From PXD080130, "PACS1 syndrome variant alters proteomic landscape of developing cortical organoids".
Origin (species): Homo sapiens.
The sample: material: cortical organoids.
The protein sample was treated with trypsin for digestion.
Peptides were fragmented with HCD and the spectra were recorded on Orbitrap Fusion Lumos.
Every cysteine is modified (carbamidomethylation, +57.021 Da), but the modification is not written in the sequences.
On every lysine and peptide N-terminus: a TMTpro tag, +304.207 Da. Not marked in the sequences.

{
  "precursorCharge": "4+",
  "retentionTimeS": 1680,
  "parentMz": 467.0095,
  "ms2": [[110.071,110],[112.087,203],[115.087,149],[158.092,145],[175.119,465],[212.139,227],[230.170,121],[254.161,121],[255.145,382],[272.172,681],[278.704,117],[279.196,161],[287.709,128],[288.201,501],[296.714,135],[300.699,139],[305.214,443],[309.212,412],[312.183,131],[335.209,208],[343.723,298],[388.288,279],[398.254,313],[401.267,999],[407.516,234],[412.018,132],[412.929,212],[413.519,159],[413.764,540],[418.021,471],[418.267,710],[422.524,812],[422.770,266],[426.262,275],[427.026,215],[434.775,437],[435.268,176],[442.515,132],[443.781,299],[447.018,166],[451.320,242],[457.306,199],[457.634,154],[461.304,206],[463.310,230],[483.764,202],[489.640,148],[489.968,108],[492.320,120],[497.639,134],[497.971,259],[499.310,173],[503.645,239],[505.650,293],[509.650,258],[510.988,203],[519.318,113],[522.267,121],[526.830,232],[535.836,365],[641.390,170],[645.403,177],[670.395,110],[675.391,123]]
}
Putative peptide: RRS(+79.97)LS(+79.97)PKPR, near certain
Error: -0.3 ppm
Explained intensity: 28%
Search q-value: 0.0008
From protein: Serine/threonine-protein kinase PRP4 homolog (PRP4K, Q13523)
Position in protein: 352-360
Order not shown by the fragments: R1-R2, S3-S5, P6-K7
Annotation: Imm-R-17 (112.087) | y1-17 (158.092) | y1 (175.119) | y2-18 (254.161) | y2-17 (255.145) | y2 (272.172) | b2-17(2+) (300.699) | whole tag (305.214) | b2(2+) (309.212) | b3-98(2+) (343.723) | y4(2+) (401.267) | parent-98(4+) (442.515) | b5-98(2+) (483.764) | y6-98(2+) (492.320)